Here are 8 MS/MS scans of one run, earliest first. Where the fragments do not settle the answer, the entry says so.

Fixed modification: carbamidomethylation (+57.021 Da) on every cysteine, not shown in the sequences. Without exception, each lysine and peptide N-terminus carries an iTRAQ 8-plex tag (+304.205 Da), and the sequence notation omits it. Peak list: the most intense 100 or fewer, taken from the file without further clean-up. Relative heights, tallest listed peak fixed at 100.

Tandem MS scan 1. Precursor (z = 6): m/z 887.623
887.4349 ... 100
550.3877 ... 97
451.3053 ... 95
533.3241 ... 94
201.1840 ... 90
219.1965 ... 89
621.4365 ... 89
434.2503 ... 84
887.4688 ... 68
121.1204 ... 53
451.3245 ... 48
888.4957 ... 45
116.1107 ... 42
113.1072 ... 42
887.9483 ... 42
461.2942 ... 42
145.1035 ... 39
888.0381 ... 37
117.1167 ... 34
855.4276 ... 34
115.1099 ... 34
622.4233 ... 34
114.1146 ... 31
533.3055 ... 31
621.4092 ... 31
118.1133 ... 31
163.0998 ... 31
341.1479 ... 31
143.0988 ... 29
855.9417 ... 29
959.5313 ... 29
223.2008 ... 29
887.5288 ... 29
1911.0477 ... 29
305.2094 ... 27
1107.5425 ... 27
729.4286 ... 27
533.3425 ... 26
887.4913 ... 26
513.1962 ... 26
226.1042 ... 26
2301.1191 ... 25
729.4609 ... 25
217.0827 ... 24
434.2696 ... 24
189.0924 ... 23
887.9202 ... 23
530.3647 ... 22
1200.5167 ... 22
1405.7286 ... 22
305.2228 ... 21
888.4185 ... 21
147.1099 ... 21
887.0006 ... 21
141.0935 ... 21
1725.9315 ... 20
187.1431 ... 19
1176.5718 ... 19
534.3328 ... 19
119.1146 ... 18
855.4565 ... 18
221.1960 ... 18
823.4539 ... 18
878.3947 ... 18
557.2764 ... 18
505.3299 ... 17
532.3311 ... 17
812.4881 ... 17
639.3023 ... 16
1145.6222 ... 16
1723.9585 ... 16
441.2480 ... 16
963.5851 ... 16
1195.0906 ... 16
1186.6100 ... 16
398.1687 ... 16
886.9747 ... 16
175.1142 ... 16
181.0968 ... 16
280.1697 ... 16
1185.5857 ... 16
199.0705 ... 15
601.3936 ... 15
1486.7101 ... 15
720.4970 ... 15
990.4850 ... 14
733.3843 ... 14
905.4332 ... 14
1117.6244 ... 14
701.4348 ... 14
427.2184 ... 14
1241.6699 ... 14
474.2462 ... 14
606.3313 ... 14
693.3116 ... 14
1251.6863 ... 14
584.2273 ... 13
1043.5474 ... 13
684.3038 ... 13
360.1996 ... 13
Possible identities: {"EVPVTEGEFKGESSESSPQDGDAPKPTIEEGGSSENVAVK": "60%", "something else": "40%"}
Explained peaks: [(113.11, "tag reporter"), (114.11, "tag reporter"), (115.11, "tag reporter"), (116.11, "tag reporter"), (117.12, "tag reporter"), (118.11, "tag reporter"), (119.11, "tag reporter"), (121.12, "tag reporter"), (341.15, "int PQD"), (398.17, "int PQDG"), (427.22, "int PVTE"), (434.25, "b1"), (451.32, "y1"), (505.33, "a2"), (513.20, "int PQDGD"), (533.32, "b2"), (550.39, "y2"), (621.44, "y3"), (720.50, "y4"), (812.49, "b5-H2O"), (959.53, "b6"), (963.59, "y6"), (1145.62, "b8"), (1185.59, "b17-H2O^2+"), (1251.69, "y10"), (1911.05, "b12"), (2301.12, "b36^2+")]

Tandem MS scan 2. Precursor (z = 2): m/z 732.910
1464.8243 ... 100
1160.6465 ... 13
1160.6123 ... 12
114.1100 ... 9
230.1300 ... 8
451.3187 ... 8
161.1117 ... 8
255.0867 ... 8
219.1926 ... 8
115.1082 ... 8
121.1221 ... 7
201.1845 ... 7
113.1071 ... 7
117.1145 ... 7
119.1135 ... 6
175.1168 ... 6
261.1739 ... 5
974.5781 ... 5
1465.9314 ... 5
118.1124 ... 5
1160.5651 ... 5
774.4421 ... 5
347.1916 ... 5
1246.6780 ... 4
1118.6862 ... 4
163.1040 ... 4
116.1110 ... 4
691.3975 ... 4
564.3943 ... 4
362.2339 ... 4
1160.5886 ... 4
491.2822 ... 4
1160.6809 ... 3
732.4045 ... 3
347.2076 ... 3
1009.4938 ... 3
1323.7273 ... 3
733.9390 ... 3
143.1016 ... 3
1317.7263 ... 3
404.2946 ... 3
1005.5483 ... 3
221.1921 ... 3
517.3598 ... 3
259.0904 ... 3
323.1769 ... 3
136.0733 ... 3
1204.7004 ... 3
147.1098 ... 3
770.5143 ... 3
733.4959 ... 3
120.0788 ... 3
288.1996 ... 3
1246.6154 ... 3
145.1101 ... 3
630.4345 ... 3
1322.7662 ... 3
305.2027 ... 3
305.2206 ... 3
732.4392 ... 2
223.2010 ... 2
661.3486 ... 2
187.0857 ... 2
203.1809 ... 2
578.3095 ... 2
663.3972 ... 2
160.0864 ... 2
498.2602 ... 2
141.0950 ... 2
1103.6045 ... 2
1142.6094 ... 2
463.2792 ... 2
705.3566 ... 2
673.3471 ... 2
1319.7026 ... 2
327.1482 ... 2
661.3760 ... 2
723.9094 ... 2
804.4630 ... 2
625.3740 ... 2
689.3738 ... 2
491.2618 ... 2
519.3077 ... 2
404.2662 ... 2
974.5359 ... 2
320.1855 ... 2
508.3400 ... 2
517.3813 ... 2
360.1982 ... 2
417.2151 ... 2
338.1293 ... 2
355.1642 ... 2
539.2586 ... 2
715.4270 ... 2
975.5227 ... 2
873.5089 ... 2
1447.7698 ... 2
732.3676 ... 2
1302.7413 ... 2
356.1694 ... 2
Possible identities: {"GESLISNLATR": "90%"}
Explained peaks: [(113.11, "tag reporter"), (114.11, "tag reporter"), (115.11, "tag reporter"), (116.11, "tag reporter"), (117.11, "tag reporter"), (118.11, "tag reporter"), (119.11, "tag reporter"), (121.12, "tag reporter"), (175.12, "y1"), (347.21, "y3"), (362.23, "b1"), (463.28, "a2"), (491.28, "b2"), (578.31, "b3"), (661.38, "y6"), (663.40, "a4"), (691.40, "b4"), (723.91, "precursor-H2O^2+"), (774.44, "y7"), (804.46, "b5"), (873.51, "b6-H2O"), (974.58, "y9"), (1005.55, "b7"), (1103.60, "y10"), (1464.82, "precursor")]

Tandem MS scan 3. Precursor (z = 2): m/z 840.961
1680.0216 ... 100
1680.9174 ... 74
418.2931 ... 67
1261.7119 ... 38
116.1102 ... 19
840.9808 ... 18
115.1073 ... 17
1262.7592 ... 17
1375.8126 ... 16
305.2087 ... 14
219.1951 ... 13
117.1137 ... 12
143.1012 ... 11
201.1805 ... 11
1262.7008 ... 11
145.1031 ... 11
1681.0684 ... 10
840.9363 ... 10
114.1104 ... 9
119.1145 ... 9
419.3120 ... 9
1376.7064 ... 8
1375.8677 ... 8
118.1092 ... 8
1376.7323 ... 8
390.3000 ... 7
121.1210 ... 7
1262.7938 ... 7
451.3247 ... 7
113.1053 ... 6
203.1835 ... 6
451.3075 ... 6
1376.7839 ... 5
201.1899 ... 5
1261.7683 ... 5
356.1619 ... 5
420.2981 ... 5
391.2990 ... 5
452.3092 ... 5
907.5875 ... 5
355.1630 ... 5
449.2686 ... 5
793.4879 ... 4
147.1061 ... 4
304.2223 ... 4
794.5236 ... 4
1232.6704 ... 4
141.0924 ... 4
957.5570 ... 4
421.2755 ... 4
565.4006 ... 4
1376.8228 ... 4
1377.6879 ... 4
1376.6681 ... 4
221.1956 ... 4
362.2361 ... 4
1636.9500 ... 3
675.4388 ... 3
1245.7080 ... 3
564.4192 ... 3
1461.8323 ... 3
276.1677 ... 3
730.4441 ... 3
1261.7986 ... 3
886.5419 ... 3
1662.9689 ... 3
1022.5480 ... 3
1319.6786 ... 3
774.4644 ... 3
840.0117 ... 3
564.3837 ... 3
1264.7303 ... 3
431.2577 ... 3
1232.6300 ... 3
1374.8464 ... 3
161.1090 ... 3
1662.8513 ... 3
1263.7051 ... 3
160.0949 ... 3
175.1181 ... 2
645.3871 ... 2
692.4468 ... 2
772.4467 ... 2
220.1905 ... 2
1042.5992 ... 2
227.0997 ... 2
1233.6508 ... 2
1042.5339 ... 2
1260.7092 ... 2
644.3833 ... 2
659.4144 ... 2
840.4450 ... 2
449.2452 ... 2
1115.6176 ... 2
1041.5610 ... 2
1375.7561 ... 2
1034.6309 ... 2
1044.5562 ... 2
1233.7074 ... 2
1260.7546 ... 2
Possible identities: {"GSPLALAQAYETR": "90%"}
Explained peaks: [(113.11, "tag reporter"), (114.11, "tag reporter"), (115.11, "tag reporter"), (116.11, "tag reporter"), (117.11, "tag reporter"), (118.11, "tag reporter"), (119.11, "tag reporter"), (121.12, "tag reporter"), (175.12, "y1"), (276.17, "y2"), (362.24, "b1"), (421.28, "a2"), (431.26, "b2-H2O"), (449.27, "b2"), (659.41, "b4"), (730.44, "b5"), (1232.67, "y11")]

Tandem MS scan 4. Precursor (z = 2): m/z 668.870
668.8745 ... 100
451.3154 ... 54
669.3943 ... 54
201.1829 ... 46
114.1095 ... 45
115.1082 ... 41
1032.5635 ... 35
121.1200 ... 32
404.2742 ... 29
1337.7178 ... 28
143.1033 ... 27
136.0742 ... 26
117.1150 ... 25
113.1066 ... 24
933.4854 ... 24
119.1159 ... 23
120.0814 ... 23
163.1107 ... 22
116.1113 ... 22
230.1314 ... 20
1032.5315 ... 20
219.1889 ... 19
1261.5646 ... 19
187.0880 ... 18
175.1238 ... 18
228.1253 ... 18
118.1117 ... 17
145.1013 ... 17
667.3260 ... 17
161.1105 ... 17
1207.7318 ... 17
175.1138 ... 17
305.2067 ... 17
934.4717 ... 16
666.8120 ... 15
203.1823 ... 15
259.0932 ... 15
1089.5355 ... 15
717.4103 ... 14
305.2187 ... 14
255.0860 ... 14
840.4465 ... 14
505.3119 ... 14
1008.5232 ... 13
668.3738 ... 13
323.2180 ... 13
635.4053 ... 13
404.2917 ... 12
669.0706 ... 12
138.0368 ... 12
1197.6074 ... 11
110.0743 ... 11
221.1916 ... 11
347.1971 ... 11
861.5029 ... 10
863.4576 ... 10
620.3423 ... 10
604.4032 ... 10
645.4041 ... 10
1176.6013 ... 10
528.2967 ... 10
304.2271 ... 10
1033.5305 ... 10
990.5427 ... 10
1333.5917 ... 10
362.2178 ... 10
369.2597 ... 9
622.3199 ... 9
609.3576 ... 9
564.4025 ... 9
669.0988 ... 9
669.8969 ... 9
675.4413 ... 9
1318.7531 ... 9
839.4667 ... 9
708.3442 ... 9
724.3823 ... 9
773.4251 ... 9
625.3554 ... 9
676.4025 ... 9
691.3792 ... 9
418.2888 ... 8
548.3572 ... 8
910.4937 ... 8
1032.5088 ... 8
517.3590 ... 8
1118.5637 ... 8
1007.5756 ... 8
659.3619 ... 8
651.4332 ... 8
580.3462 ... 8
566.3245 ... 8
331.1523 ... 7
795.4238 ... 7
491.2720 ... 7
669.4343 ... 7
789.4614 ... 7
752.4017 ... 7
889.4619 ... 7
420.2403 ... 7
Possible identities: {"VSEAMQVLR": "90%"}
Explained peaks: [(113.11, "tag reporter"), (114.11, "tag reporter"), (115.11, "tag reporter"), (116.11, "tag reporter"), (117.12, "tag reporter"), (118.11, "tag reporter"), (119.12, "tag reporter"), (121.12, "tag reporter"), (369.26, "y3-H2O"), (404.27, "b1"), (620.34, "b3"), (668.87, "precursor^2+"), (691.38, "b4"), (717.41, "y6"), (933.49, "y8"), (1032.53, "b7-NH3"), (1033.53, "b7-NH3 isotope")]

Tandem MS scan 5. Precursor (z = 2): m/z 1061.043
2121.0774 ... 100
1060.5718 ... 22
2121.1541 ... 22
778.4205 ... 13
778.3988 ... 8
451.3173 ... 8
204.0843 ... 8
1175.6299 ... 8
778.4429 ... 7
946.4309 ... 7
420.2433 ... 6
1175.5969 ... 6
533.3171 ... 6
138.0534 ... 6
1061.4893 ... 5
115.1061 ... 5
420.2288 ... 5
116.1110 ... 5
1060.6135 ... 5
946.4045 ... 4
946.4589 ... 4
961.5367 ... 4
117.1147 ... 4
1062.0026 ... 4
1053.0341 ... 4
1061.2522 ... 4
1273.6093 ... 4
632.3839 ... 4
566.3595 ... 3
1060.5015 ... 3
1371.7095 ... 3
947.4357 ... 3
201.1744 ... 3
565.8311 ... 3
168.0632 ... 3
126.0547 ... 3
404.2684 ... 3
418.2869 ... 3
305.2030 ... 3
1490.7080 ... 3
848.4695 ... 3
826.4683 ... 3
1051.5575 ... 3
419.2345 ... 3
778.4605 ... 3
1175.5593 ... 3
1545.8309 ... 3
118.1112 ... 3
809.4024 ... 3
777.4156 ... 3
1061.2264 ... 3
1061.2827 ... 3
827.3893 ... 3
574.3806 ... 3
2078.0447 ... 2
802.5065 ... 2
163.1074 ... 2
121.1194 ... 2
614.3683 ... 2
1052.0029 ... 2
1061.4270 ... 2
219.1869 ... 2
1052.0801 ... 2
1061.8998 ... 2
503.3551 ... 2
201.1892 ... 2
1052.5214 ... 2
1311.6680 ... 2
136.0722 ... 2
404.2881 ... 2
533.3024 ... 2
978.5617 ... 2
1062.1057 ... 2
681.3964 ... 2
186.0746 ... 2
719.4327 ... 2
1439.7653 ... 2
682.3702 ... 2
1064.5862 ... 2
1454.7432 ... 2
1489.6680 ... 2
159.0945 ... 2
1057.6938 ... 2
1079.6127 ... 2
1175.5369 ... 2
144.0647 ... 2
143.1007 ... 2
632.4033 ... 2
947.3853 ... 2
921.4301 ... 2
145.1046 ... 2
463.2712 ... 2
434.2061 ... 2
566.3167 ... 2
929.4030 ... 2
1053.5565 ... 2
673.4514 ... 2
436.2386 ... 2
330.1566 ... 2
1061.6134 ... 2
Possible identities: {"DIVSELVDHNFNCVR": "90%"}
Explained peaks: [(115.11, "tag reporter"), (116.11, "tag reporter"), (117.11, "tag reporter"), (118.11, "tag reporter"), (121.12, "tag reporter"), (420.24, "b1"), (533.32, "b2"), (614.37, "b3-H2O"), (632.38, "b3"), (719.43, "b4"), (778.40, "b11-H2O^2+"), (848.47, "b5"), (929.40, "y7-NH3"), (946.43, "y7"), (947.44, "y7 isotope"), (961.54, "b6"), (1052.52, "precursor-NH3^2+"), (1175.63, "b8"), (1273.61, "y10"), (1489.67, "y12")]

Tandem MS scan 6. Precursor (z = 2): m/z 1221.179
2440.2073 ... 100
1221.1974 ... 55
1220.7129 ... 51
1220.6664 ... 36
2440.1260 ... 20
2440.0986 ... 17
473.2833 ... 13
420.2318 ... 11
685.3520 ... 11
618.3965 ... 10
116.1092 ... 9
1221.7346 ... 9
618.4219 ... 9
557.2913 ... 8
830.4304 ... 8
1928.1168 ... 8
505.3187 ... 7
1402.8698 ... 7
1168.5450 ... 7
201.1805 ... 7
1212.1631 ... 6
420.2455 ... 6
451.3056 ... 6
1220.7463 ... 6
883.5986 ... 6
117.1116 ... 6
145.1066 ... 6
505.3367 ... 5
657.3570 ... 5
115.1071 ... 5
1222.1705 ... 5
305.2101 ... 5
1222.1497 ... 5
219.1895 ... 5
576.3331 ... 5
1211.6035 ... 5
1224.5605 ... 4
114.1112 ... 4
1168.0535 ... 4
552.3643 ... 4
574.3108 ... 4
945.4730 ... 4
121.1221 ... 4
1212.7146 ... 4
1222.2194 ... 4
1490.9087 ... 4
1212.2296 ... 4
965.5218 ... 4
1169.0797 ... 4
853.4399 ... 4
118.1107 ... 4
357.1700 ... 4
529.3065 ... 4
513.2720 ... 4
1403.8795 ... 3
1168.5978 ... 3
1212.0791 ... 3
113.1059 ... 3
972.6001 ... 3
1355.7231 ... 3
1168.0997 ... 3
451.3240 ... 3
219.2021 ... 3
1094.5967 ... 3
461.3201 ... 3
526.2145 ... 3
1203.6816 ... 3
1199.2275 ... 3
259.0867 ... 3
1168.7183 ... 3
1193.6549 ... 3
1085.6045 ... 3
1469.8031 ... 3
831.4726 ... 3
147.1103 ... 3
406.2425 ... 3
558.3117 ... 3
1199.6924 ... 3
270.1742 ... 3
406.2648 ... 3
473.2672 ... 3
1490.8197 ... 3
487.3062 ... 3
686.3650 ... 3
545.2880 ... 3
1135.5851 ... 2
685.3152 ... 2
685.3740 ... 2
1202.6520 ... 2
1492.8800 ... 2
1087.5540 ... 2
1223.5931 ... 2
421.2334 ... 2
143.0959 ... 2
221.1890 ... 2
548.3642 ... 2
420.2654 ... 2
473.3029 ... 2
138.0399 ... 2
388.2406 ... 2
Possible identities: {"TVLPGSILYVEGNLETK": "90%"}
Explained peaks: [(113.11, "tag reporter"), (114.11, "tag reporter"), (115.11, "tag reporter"), (116.11, "tag reporter"), (117.11, "tag reporter"), (118.11, "tag reporter"), (121.12, "tag reporter"), (305.21, "tag ion"), (406.26, "b1"), (451.32, "y1"), (505.34, "b2"), (552.36, "y2"), (618.42, "b3"), (972.60, "b7"), (1094.60, "y7"), (1193.65, "y8"), (1212.71, "precursor-NH3^2+"), (1469.80, "y10")]

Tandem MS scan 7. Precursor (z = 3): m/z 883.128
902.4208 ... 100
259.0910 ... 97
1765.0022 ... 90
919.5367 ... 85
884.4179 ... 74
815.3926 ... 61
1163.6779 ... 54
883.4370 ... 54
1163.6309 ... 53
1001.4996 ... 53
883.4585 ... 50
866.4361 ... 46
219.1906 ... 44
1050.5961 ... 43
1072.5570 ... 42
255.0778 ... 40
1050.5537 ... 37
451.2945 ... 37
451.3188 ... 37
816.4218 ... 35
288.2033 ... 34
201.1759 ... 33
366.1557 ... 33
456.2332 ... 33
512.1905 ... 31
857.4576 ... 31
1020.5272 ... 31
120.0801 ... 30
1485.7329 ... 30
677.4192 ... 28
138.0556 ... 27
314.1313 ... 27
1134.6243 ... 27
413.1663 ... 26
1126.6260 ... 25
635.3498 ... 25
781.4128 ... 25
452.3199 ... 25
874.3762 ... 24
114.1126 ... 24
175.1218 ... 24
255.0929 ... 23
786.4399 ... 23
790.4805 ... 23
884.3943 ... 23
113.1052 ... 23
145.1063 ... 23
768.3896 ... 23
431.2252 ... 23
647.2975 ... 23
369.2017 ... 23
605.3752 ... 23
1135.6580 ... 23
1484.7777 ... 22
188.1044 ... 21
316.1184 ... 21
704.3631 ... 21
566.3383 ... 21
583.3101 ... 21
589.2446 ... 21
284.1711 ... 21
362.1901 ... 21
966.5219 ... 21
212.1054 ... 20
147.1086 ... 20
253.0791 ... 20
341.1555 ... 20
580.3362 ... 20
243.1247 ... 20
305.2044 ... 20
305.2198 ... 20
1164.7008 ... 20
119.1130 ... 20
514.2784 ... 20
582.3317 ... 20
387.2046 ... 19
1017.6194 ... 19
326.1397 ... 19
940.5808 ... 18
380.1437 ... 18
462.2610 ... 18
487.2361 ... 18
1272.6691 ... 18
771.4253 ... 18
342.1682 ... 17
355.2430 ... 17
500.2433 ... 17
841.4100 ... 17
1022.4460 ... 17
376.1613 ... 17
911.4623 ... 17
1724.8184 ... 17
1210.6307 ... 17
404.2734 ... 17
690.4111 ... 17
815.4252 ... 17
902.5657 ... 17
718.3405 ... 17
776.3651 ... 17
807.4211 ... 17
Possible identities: {"VTTAIEMLPTDVAVSPAGTAGEGR": "90%"}
Explained peaks: [(113.11, "tag reporter"), (114.11, "tag reporter"), (119.11, "tag reporter"), (175.12, "y1"), (404.27, "b1"), (647.30, "y7"), (677.42, "b4"), (718.34, "y8"), (815.39, "y9"), (902.42, "y10"), (919.54, "b6"), (1001.50, "y11"), (1050.60, "b7"), (1072.56, "y12"), (1163.68, "b8")]

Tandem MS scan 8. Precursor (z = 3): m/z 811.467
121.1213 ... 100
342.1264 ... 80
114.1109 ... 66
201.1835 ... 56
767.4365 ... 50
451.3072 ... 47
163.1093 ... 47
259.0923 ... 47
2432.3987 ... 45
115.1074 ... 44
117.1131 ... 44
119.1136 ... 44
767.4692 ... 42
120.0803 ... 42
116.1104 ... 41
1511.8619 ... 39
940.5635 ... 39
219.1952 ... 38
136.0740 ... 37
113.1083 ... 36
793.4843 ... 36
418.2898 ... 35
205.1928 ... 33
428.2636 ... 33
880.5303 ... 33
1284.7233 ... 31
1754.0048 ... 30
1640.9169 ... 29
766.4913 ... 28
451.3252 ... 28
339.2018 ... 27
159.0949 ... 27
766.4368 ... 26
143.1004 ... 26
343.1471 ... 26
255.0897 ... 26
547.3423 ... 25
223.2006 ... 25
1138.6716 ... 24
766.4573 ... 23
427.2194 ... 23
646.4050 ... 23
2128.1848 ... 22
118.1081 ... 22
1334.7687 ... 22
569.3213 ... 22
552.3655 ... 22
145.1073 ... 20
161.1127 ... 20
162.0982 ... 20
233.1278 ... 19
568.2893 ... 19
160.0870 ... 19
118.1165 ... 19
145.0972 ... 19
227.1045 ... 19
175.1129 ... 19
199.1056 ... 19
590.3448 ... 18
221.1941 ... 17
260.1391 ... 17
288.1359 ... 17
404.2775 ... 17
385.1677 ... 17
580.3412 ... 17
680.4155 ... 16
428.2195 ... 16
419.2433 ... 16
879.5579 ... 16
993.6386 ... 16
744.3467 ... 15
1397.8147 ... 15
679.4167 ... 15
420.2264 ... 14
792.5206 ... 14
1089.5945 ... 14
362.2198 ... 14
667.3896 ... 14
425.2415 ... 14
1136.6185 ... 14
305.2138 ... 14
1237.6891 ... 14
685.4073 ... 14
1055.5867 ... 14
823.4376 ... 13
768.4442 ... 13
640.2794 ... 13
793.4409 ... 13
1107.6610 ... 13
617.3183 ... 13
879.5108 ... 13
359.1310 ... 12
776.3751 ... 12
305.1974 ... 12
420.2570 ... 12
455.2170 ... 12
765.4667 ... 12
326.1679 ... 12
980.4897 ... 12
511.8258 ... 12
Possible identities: {"GKLDDFLNELVEK": "90%"}
Explained peaks: [(113.11, "tag reporter"), (114.11, "tag reporter"), (115.11, "tag reporter"), (116.11, "tag reporter"), (117.11, "tag reporter"), (118.11, "tag reporter"), (118.12, "tag reporter"), (119.11, "tag reporter"), (121.12, "tag reporter"), (305.21, "tag ion"), (451.33, "y1"), (511.83, "b4^2+"), (679.42, "y3"), (792.52, "y4"), (1284.72, "b6"), (1397.81, "b7"), (1511.86, "b8"), (1640.92, "b9"), (1754.00, "b10"), (2432.40, "precursor")]

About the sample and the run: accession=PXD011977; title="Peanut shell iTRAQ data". Origin (species): Arachis hypogaea. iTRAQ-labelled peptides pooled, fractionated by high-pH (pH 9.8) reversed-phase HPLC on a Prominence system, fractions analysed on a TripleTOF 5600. Recorded for this sample: run type: fraction series; material: shell; extract: high-pH reversed-phase peptide fraction; itraq channels: mixed treatment conditions. Proteins were subjected to digestion with trypsin. Mass spectrometer used: TripleTOF 5600.